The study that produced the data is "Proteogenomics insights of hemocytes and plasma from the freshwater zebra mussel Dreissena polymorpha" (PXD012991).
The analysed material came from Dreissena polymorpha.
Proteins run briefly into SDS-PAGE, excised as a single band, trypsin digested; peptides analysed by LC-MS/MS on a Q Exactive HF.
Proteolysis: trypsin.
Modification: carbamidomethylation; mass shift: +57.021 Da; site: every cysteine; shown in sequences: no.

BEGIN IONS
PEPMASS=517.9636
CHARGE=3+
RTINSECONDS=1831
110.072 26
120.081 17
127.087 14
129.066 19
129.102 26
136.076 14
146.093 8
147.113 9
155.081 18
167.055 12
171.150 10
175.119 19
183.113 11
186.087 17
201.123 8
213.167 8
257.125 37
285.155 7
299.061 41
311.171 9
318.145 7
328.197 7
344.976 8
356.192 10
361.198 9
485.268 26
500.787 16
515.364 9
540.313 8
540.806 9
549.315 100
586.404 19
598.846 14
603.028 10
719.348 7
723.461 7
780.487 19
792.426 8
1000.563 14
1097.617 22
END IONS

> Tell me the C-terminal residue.
It is lysine (K).

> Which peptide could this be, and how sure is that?
AGQVVPGYGHAVLRK (99%)

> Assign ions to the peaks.
y1 (147.113); y4 (515.364); y5 (586.404); y6 (723.461); y7 (780.487); y9 (1000.563); y9++ (500.787); y10 (1097.617); y10++ (549.315); y11++ (598.846); b2 (129.066); b3 (257.125); b4 (356.192); y1-H2O (129.102); y10-NH3++ (540.806); a4 (328.197); int. PG-CO (127.087); int. PG (155.081); int. GQ (186.087); int. GQV (285.155); int. PGY (318.145); immonium H (110.072); immonium Y (136.076)

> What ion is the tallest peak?
m/z 549.315 is assigned as y10++, that is, the last 10 residues (PGYGHAVLRK), charge 2+.

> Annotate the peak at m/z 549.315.
The ion y10++ gives the peak at m/z 549.315; it corresponds to the last 10 residues (PGYGHAVLRK), charge 2+.

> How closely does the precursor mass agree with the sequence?
The theoretical value, m/z 517.9633, yields a relative error of +0.5 ppm.